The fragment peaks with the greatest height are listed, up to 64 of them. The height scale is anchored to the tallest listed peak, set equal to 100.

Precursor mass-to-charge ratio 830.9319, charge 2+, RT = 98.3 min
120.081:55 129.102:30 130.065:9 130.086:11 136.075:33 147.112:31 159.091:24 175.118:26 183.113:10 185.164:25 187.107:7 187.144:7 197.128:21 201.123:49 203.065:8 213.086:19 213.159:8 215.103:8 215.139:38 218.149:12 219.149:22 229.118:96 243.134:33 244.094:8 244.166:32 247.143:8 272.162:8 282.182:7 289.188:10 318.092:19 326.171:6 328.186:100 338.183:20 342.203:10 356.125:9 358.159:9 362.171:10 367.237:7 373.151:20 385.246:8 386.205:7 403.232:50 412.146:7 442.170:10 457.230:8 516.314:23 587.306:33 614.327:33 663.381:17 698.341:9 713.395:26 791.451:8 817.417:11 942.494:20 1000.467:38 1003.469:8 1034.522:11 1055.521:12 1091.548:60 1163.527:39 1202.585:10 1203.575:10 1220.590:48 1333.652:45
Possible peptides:
* ITIGLYGDDVPAGVDR (99%)
Precursor mass error: +1.5 ppm
Intensity explained: 23%
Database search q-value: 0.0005
From protein: PPIase cyclophilin-type domain-containing protein (CYP47, I1K194)
Position in protein: 180-195
Neutral mass: 1659.849 Da
Stretches of unproven order: I1-T2, G7-D9, P11-D15
Annotation:
175.118	y1
614.327	y6
713.395	y7
1000.467	y10
1163.527	y11
1333.652	y13
215.139	b2
385.246	b4
197.128	b2-H2O
367.237	b4-H2O
187.144	a2
272.162	int(TIG)
136.075	Y immonium

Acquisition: The sample is from Glycine max. The protease used was trypsin. Spectra were acquired on Q Exactive HF.